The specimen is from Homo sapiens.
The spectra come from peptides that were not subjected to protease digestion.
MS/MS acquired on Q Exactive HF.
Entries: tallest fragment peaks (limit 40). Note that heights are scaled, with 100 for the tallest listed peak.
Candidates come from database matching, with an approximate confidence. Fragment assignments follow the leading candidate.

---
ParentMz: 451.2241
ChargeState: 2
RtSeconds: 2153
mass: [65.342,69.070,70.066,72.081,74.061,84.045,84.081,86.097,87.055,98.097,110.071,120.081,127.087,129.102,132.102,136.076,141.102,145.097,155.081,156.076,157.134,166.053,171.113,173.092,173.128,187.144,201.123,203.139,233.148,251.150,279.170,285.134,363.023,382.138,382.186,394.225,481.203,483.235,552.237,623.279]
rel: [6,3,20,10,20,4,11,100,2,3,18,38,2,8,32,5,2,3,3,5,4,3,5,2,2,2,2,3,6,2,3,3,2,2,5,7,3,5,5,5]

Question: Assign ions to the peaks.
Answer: y1 at 132.10, y2 at 279.17, b3 at 382.14, b4 at 481.20, b5 at 552.24, b6 at 623.28, int VA at 171.11, Imm-V at 72.08, Imm-E-H2O at 84.05, Imm-L/I at 86.10, Imm-H at 110.07, Imm-F at 120.08

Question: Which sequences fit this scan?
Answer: HEDVAAFL (98%)

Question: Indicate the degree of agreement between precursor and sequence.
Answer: The computed m/z is 451.2243; the error is therefore -0.5 ppm.

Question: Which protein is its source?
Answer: Ankyrin-3 (ANK3, Q12955), residues 544 to 551.